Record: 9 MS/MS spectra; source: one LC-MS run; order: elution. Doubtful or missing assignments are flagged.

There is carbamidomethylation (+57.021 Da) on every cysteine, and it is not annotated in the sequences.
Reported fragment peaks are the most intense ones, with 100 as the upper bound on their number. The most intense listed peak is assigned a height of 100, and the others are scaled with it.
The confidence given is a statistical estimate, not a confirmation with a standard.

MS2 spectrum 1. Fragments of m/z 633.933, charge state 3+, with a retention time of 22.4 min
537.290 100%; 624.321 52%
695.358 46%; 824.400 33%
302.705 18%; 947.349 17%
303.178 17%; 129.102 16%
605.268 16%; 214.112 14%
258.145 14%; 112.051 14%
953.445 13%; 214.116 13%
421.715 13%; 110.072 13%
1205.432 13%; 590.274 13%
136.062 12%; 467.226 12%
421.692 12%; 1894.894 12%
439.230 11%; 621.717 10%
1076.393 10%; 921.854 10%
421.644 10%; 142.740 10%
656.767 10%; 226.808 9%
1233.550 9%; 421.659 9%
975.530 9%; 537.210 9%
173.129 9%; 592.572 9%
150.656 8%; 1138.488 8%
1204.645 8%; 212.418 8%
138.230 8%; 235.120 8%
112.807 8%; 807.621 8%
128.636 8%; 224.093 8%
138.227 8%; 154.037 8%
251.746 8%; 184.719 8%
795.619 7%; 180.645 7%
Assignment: LSEHSS(+79.97)PEEEASPHQR
Match probability: 70%
Competing matches: LSEHS(+79.97)SPEEEASPHQR - 25%
The doubt is over which residue is modified.
Peaks accounted for (first sequence):
110.072 → immonium H
173.129 → a_2
235.120 → internal PH
303.178 → y_2
439.230 → a_4
467.226 → b_4
537.290 → y_4
590.274 → y_10^2
624.321 → y_5
695.358 → y_6
824.400 → y_7
947.349 → b_8
953.445 → y_8
1076.393 → b_9
1205.432 → b_10

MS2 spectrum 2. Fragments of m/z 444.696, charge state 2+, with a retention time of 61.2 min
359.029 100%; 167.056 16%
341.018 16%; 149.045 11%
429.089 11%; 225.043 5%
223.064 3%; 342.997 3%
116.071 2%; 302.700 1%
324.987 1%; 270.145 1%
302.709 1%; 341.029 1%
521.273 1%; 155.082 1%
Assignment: VSPPAS(+79.97)PGP
Match probability: 65%
Competing matches: VS(+79.97)PPASPGP - 25%
The doubt is over which residue is modified.
Peaks accounted for (first sequence):
116.071 → y_1
155.082 → y_2-H2O
270.145 → y_3
521.273 → b_6-H3PO4

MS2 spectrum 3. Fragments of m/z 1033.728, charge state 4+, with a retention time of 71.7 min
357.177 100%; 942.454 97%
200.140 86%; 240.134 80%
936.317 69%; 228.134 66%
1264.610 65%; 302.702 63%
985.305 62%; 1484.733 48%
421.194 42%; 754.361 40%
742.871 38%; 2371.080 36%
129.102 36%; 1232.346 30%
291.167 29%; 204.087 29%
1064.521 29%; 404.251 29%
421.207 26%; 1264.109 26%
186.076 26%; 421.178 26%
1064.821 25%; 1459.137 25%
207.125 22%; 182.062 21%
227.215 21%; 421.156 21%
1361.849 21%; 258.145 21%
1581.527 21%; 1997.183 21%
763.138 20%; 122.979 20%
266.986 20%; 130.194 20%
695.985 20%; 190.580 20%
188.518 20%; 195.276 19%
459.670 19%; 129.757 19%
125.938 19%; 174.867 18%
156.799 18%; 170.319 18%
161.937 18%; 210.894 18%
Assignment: NIEKPSGTDPAGRDS(+79.97)PIQSCQDLTPVSHSQSETQLGSK
Match probability: 60%
Competing matches: something unlisted - 40%
Peaks accounted for:
129.102 → y_1-H2O
200.140 → a_2
228.134 → b_2
258.145 → y_5-NH3^2
291.167 → y_3
357.177 → b_3
404.251 → y_4
742.871 → y_14^2
754.361 → b_15-H3PO4^2
942.454 → b_9
1064.521 → y_10
1264.109 → y_23^2
1264.610 → y_23^2 isotope
1484.733 → y_14

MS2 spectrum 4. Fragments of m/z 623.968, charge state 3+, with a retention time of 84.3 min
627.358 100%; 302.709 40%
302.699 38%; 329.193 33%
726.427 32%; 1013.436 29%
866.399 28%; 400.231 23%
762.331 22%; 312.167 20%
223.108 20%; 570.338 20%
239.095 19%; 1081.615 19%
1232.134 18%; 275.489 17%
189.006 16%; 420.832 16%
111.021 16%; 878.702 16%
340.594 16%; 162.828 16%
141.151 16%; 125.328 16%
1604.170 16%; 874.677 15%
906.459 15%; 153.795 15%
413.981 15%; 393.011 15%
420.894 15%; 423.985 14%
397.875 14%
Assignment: RSYVSSGEM(+15.99)MVGGLAPGR
Match probability: 85%
Competing matches: RSYVSSGEMM(+15.99)VGGLAPGR - 5%
The doubt is over which residue is modified.
Bond coverage: 7 of 17; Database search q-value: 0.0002
Peaks accounted for (first sequence):
312.167 → y_3-NH3
329.193 → y_3
400.231 → y_4
570.338 → y_6
627.358 → y_7
726.427 → y_8
866.399 → b_8
1013.436 → b_9

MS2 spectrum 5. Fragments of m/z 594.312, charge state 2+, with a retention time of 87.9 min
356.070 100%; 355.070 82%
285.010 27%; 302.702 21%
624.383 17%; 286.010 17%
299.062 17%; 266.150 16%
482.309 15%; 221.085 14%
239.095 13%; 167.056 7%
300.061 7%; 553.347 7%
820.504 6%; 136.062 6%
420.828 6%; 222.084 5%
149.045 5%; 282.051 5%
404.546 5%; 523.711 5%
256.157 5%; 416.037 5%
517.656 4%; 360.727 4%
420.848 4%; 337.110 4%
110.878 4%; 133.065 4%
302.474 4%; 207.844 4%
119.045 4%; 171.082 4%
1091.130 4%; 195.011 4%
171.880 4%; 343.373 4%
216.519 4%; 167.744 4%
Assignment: SLS(+79.97)PVAAPPLR
Match probability: 60%
Competing matches: S(+79.97)LSPVAAPPLR - 30%
The doubt is over which residue is modified.
Peaks accounted for (first sequence):
482.309 → y_4
553.347 → y_5
624.383 → y_6
820.504 → y_8

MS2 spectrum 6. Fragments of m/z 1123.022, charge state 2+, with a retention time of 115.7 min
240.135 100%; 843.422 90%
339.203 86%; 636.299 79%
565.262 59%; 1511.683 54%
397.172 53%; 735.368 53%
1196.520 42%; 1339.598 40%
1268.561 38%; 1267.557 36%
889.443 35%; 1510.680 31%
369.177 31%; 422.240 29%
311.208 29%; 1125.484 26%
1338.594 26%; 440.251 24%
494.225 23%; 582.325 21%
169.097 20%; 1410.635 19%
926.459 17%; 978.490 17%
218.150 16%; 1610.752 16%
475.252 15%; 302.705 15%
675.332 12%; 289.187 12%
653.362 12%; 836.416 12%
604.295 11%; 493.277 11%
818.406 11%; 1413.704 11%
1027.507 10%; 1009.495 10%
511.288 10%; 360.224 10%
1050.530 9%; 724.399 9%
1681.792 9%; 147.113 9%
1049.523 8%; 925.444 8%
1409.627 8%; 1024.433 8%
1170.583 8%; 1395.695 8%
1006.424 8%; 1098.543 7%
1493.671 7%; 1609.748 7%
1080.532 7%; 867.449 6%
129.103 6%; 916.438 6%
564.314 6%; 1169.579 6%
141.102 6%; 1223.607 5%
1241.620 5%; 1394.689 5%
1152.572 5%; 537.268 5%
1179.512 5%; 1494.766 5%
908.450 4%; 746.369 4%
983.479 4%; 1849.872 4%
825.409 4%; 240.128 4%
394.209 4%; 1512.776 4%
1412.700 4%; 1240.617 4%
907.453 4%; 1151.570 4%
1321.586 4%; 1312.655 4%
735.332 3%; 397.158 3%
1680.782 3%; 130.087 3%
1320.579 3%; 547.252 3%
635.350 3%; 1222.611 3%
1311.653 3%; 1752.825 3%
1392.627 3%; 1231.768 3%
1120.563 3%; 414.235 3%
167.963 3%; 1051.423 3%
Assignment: (-17.03)-QADVPAAVTAAAATT(+79.97)PAAEDAAAK
Match probability: 99%
Bond coverage: 20 of 23; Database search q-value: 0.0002
Peaks accounted for:
129.103 → y_1-H2O
130.087 → y_1-NH3
141.102 → internal PA-CO
147.113 → y_1
169.097 → internal PA
218.150 → y_2
240.135 → internal PAA
289.187 → y_3
339.203 → internal VPAA
360.224 → y_4
369.177 → a_4
397.172 → b_4
440.251 → internal PAAVT
475.252 → y_5
494.225 → b_5
511.288 → internal PAAVTA
537.268 → a_6
547.252 → b_6-H2O
565.262 → b_6
604.295 → y_6
636.299 → b_7
675.332 → y_7
735.368 → b_8
746.369 → y_8
818.406 → b_9-H2O
825.409 → y_9-H2O
836.416 → b_9
843.422 → y_9
889.443 → b_10-H2O
907.453 → b_10
926.459 → y_10-H3PO4
978.490 → b_11
1006.424 → y_10-H2O
1024.433 → y_10
1027.507 → y_11-H3PO4
1049.523 → b_12
1050.530 → b_12 isotope
1098.543 → y_12-H3PO4
1120.563 → b_13
1125.484 → y_11
1169.579 → y_13-H3PO4
1170.583 → y_13-H3PO4 isotope
1196.520 → y_12
1240.617 → y_14-H3PO4
1241.620 → y_14-H3PO4 isotope
1267.557 → y_13
1268.561 → y_13 isotope
1311.653 → y_15-H3PO4
1312.655 → y_15-H3PO4 isotope
1320.579 → y_14-H2O
1321.586 → y_14-H2O isotope
1338.594 → y_14
1339.598 → y_14 isotope
1409.627 → y_15
1412.700 → y_16-H3PO4
1510.680 → y_16
1511.683 → y_16 isotope
1609.748 → y_17
1680.782 → y_18

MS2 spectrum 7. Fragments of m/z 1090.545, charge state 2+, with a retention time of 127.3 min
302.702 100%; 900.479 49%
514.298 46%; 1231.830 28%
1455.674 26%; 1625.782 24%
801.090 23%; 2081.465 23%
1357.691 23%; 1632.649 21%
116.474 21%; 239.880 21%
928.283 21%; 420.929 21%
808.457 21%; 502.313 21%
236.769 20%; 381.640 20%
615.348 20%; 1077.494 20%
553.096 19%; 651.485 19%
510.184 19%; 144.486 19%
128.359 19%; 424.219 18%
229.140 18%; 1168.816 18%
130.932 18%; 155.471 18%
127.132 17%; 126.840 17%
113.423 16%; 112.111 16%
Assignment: TAPTALGITLSSS(+79.97)PTSTPELR
Match probability: 50%
Competing matches: TAPTALGITLS(+79.97)SSPTSTPELR - 25%; TAPTALGITLSS(+79.97)SPTSTPELR - 15%; something unlisted - 10%
The doubt is over which residue is modified.
Peaks accounted for (first sequence):
424.219 → b_5-H2O
514.298 → y_4
615.348 → y_5
808.457 → b_9-H2O
900.479 → y_8
1357.691 → y_13-H3PO4
1455.674 → y_13
1625.782 → y_15

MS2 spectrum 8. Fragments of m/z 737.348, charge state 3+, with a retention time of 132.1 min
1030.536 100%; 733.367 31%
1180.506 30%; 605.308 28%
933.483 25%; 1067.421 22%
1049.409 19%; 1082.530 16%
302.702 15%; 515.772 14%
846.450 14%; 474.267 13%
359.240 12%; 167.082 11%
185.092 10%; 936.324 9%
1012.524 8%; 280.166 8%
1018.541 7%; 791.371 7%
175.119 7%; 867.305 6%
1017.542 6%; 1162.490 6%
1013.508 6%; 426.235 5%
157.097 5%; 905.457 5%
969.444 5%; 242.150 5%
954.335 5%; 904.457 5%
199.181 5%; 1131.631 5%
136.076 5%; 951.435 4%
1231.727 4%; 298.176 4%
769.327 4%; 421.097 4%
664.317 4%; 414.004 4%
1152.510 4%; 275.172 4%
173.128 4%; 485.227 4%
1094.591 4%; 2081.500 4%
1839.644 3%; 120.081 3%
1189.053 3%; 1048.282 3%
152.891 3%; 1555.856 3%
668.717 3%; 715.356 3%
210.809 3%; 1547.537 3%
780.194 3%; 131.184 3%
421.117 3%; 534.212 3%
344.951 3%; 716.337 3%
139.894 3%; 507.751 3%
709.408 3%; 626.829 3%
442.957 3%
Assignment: SNS(+79.97)PTHYSLLPSLQMDALR
Match probability: 85%
Competing matches: SNSPT(+79.97)HYSLLPSLQMDALR - 10%
The doubt is over which residue is modified.
Bond coverage: 11 of 18
Peaks accounted for (first sequence):
136.076 → immonium Y
157.097 → internal PS-CO
167.082 → internal PS-H2O
175.119 → y_1
185.092 → internal PS
242.150 → internal LQ
280.166 → internal LPS-H2O
298.176 → internal LPS
359.240 → y_3
426.235 → internal PSLQ
474.267 → y_4
485.227 → b_9-H3PO4^2
515.772 → y_9^2
534.212 → b_9^2
605.308 → y_5
715.356 → y_6-H2O
716.337 → y_6-NH3
733.367 → y_6
769.327 → b_7-H3PO4
846.450 → y_7
867.305 → b_7
933.483 → y_8
936.324 → b_8-H2O
954.335 → b_8
969.444 → b_9-H3PO4
1012.524 → y_9-H2O
1013.508 → y_9-NH3
1030.536 → y_9
1049.409 → b_9-H2O
1067.421 → b_9
1082.530 → b_10-H3PO4
1152.510 → a_10
1162.490 → b_10-H2O
1180.506 → b_10

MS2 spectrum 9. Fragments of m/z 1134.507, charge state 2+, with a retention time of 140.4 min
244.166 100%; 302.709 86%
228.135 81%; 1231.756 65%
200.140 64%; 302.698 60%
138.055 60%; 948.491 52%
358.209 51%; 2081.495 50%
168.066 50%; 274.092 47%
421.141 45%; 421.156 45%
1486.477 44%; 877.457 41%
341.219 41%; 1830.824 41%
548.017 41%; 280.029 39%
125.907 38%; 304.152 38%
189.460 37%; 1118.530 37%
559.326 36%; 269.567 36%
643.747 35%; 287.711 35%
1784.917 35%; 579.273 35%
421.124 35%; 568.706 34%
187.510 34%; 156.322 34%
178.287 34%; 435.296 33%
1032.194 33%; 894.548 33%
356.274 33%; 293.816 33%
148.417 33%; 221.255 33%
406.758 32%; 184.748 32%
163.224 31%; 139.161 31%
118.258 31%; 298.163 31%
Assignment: NLIDSMDQSAFAGFS(+79.97)FVNPK
Match probability: 90%
Bond coverage: 4 of 19
Peaks accounted for:
200.140 → a_2
228.135 → b_2
244.166 → y_2
341.219 → b_3
358.209 → y_3
877.457 → y_8-H3PO4
948.491 → y_9-H3PO4

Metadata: Taxon: Homo sapiens. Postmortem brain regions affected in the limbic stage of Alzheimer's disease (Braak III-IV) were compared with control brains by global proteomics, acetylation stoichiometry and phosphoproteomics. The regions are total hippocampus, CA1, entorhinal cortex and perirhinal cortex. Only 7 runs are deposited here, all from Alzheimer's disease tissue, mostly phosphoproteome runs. Recorded for this sample: material: brain tissue, CA1 field of hippocampus; clinical group: Alzheimer's disease (Braak stage III-IV); extract: Fe(III)-IMAC phosphopeptide enrichment. Digestion protease: trypsin. Instrument = Q Exactive HF; fragmentation = HCD.